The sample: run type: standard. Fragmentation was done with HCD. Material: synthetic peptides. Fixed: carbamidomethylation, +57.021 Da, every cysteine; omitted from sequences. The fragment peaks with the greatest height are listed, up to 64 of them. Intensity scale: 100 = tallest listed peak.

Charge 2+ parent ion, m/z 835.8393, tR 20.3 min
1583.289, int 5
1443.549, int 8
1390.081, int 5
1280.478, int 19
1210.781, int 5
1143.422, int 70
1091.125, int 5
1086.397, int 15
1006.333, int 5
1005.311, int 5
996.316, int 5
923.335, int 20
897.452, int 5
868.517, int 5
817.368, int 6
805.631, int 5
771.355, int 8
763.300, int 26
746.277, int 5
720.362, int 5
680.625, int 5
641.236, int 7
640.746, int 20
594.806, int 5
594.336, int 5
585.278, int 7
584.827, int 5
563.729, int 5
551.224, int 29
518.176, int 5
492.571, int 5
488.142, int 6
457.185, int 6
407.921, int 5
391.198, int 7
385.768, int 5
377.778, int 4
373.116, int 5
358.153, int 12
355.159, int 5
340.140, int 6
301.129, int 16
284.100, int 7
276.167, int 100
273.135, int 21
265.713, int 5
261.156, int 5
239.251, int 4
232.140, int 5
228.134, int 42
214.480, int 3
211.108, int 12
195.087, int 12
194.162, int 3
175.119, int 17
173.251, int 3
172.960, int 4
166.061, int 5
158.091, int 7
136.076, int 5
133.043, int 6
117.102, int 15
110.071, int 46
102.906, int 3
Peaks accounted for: y(1) 175.12; y(2) 276.17; y(4) 551.22; y(6) 763.30; y(7) 923.34; y(8) 1086.40; y(9) 1143.42; y(11) 1443.55; b(2) 228.13; b(3) 391.20; b(5) 585.28; b(10) 1280.48; b(10)²⁺ 640.75; y(1)-NH3 158.09; y(6)-NH3 746.28; b(2)-NH3 211.11; int HG 195.09; int YH-CO 273.14; int YH 301.13; int YHG 358.15; int CPD 373.12; int PDCD 488.14; H immonium 110.07; C(cam) immonium 133.04; Y immonium 136.08
Candidate sequences:
  VQYHGYCPDCDTR: confident
Formula: C69H99N21O24S2
Mass error: +1.6 ppm
Share of listed intensity explained: 73%
Bond coverage: 10 of 12
Precursor neutral mass: 1669.664 Da